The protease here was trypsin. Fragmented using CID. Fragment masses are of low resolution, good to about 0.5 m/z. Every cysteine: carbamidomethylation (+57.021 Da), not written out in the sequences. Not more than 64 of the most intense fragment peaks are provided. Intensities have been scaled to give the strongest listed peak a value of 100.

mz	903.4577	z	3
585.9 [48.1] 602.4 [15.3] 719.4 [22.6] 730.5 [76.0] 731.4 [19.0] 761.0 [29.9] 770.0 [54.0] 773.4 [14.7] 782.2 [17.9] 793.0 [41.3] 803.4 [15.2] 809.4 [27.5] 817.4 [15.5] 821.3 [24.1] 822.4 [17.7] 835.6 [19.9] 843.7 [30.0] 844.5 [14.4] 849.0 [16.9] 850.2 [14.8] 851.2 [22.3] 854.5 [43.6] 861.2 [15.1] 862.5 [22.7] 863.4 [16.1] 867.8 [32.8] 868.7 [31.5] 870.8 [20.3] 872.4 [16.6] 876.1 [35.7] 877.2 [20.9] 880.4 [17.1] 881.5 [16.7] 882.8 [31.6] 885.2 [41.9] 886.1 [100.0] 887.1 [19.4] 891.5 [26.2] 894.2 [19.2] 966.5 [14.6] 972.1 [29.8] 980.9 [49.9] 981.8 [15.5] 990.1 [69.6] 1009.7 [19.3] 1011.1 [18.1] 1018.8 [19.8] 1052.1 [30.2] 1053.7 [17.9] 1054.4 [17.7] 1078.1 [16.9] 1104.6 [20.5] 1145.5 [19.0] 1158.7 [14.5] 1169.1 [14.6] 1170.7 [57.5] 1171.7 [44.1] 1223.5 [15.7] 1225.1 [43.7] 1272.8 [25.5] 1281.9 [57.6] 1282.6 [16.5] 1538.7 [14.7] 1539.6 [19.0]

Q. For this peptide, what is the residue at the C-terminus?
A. It is lysine (K).

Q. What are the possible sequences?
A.
#1 SVGVYVHCGSVYETPETLGATQLLK 99%

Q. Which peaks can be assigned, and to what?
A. 585.9 is y11^2+, 602.4 is y5, 719.4 is b13^2+, 730.5 is y7, 731.4 is y7 isotope, 761.0 is b14-H2O^2+, 770.0 is b14^2+, 809.4 is b15-H2O^2+, 843.7 is y8, 844.5 is y8 isotope, 882.8 is b16^2+, 980.9 is b18-H2O^2+, 990.1 is b18^2+, 1009.7 is b19-H2O^2+, 1018.8 is b19^2+, 1054.4 is b20^2+, 1104.6 is b21^2+, 1145.5 is b11, 1170.7 is y11, 1171.7 is y11 isotope, 1225.1 is b23^2+, 1272.8 is b24-H2O^2+, 1281.9 is b24^2+, 1538.7 is b14

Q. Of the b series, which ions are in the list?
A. b11, b13, b14, b16, b18, b19, b20, b21, b23 and b24.

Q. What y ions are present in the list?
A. y5, y7, y8 and y11.

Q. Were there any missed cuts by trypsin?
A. No site was missed.